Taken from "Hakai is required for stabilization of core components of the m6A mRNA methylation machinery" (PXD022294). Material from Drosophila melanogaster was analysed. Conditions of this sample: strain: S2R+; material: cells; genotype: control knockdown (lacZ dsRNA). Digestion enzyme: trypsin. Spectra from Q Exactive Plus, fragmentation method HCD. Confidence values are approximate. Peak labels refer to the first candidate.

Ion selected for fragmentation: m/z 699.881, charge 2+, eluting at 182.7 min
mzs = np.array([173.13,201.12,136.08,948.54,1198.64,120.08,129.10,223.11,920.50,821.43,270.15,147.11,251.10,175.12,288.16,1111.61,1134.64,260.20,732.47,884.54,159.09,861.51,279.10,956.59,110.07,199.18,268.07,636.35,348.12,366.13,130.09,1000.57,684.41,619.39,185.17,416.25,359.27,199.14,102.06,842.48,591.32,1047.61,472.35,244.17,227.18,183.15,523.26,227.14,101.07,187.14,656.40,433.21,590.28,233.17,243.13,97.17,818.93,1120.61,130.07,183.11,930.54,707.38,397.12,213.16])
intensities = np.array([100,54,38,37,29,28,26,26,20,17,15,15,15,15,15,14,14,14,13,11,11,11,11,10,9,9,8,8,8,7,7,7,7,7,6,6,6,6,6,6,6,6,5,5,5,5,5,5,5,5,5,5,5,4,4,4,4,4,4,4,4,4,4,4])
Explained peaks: 147.11 (y1), 260.20 (y2), 359.27 (y3), 472.35 (y4), 619.39 (y5), 732.47 (y6), 861.51 (y7), 948.54 (y8), 1111.61 (y9), 1198.64 (y10), 201.12 (b2), 288.16 (b3), 129.10 (y1-H2O), 130.09 (y1-NH3), 884.54 (y8-CH4SO), 930.54 (y8-H2O), 1047.61 (y9-CH4SO), 1134.64 (y10-CH4SO), 183.11 (b2-H2O), 270.15 (b3-H2O), 433.21 (b4-H2O), 173.13 (a2), 185.17 (internal LV-CO), 213.16 (internal LV), 223.11 (internal SY-CO), 243.13 (internal EL), 251.10 (internal SY), 102.06 (imm(E)), 136.08 (imm(Y))
Assignment: SLSYSELM[Oxidation]LVLK
Match probability: 99%
Formula: C63H107N13O20S; Theoretical neutral mass: 1397.7476 Da; Backbone bonds with an ion: 10 of 11; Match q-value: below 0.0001; Precursor neutral mass: 1397.747 Da; Order not shown by the fragments: S1-L2